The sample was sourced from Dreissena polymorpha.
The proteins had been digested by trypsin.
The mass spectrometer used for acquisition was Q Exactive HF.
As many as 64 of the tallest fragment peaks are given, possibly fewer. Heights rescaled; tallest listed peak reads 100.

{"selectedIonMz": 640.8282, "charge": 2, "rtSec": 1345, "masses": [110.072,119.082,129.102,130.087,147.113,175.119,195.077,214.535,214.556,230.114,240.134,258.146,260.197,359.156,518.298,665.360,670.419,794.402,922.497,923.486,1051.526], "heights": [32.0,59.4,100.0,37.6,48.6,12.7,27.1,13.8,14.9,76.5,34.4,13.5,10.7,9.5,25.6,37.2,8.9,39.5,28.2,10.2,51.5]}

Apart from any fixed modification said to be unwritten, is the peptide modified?
The answer is no.

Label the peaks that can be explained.
ion	m/z
y1 +K	147.113
y2 +I	260.197
y5 +SGN	518.298
y6 +F	665.360
y7 +E	794.402
y8 +K	922.497
b2 +TQ	230.114
b3 +E	359.156
y1-H2O	129.102
y1-NH3	130.087
internal EK-H2O	240.134
internal EK	258.146

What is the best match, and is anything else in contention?
TQEKEFSGNIK (confidence 99%)